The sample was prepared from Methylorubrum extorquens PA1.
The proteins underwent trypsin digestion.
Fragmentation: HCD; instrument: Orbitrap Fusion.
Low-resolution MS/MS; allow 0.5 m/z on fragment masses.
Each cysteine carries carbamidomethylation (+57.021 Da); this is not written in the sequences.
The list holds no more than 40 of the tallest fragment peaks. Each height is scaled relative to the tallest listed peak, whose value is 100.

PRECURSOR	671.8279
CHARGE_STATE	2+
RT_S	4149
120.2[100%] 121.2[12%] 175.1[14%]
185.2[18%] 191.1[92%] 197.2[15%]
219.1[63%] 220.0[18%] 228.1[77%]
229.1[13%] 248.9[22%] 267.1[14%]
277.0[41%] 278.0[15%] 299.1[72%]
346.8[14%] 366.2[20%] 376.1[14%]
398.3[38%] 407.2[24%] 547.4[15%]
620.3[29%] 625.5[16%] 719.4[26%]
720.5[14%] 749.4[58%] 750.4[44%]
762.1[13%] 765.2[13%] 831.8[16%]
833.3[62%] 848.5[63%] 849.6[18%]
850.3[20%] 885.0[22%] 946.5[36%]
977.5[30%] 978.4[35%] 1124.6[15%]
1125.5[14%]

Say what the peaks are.
175.1: y_1, 407.2: y_3, 620.3: y_5, 749.4: y_6, 848.5: y_7, 977.5: y_8, 1124.6: y_9, 219.1: b_2, 366.2: b_3, 191.1: a_2, 120.2: imm. F, 849.6: y_7 13C

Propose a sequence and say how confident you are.
AFFEVENVTMR - almost certain, 99%